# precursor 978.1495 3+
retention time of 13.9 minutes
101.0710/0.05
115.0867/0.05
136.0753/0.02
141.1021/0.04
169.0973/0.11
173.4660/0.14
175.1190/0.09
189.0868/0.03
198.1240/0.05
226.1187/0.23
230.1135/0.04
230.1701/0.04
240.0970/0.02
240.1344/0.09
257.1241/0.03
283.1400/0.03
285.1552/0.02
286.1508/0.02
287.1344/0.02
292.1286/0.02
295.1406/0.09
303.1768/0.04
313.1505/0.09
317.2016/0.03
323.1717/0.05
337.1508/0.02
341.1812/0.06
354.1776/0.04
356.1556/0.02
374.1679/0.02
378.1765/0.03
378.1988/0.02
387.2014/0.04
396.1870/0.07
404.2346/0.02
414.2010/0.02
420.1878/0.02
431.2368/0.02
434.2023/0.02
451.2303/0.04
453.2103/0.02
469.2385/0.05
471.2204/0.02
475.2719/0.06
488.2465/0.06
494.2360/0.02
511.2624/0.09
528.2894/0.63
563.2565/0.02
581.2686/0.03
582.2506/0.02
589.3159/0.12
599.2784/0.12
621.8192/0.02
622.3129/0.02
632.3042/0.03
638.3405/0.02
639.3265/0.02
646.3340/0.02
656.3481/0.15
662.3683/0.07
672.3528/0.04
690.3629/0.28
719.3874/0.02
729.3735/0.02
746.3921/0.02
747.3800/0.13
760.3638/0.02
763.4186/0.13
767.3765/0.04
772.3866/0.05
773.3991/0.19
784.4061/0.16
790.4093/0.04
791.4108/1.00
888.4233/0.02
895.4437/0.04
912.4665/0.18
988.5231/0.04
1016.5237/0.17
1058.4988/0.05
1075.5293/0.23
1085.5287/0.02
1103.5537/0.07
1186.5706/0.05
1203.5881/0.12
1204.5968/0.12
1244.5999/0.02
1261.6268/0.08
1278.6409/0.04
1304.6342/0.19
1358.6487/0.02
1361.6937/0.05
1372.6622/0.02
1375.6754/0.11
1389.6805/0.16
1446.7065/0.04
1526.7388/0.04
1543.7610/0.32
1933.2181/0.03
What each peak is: 175.1190 is y1 +R | 303.1768 is y2 +Q | 431.2368 is y3 +Q | 528.2894 is y4 +P | 656.3481 is y5 +Q | 784.4061 is y6 +Q | 912.4665 is y7 +Q | 1075.5293 is y8 +Y | 1203.5881 is y9 +Q | 1304.6342 is y10 +T | 1375.6754 is y11 +A | 1446.7065 is y12 +A | 1543.7610 is y13 +P | 772.3866 is y13^2 | 317.2016 is b1 +(tmt)-S | 404.2346 is b2 +S | 475.2719 is b3 +A | 589.3159 is b4 +N | 690.3629 is b5 +T | 791.4108 is b6 +T | 1016.5237 is b8 +PQ | 1103.5537 is b9 +S | 1204.5968 is b10 +T | 1261.6268 is b11 +G | 1389.6805 is b12 +Q | 286.1508 is y2-NH3 | 511.2624 is y4-NH3 | 639.3265 is y5-NH3 | 767.3765 is y6-NH3 | 895.4437 is y7-NH3 | 1058.4988 is y8-NH3 | 1358.6487 is y11-NH3 | 1526.7388 is y13-NH3 | 672.3528 is b5-H2O | 773.3991 is b6-H2O | 1244.5999 is b11-NH3 | 1372.6622 is b12-NH3 | 662.3683 is a5 | 763.4186 is a6 | 988.5231 is a8 | 1361.6937 is a12 | 141.1021 is int PA-CO | 169.0973 is int PA | 189.0868 is int ST | 198.1240 is int PQ-CO | 226.1187 is int PQ | 230.1135 is int TQ | 240.1344 is int PAA | 257.1241 is int QQ | 283.1400 is int GQP | 287.1344 is int ANT | 292.1286 is int QY | 295.1406 is int PQS-H2O | 313.1505 is int PQS | 341.1812 is int PAAT | 354.1776 is int QQP | 374.1679 is int SANT | 414.2010 is int NTTP | 420.1878 is int QYQ | 469.2385 is int PAATQ | 471.2204 is int PQSTG | 599.2784 is int PQSTGQ | 632.3042 is int PAATQY | 101.0710 is imm(Q) | 136.0753 is imm(Y) | 230.1701 is cleaved tag
Leading candidate: (tmt)-SSANTTPQSTGQPAATQYQQQPQQR [0.99]
Chemical formula: C118[13C]4H195N38[15N]O45 | Calculated mass: 2931.4274 Da | Error: -0.2 ppm | Explained intensity: 85% | Species: Chaetomium thermophilum | Order not shown by the fragments: P7-Q8

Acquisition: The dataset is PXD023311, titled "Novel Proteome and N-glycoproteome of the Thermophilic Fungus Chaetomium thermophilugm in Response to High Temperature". Organism: Thermochaetoides thermophila. Experimental condition: strain: CGMCC 3.17990; material: mycelium; medium: CCM medium; time: 3 days growth; temperature: 30, 50 and 55 °C mixed in one TMT set; fraction: 3. The protease here was trypsin. Instrument: Q Exactive Plus, HCD.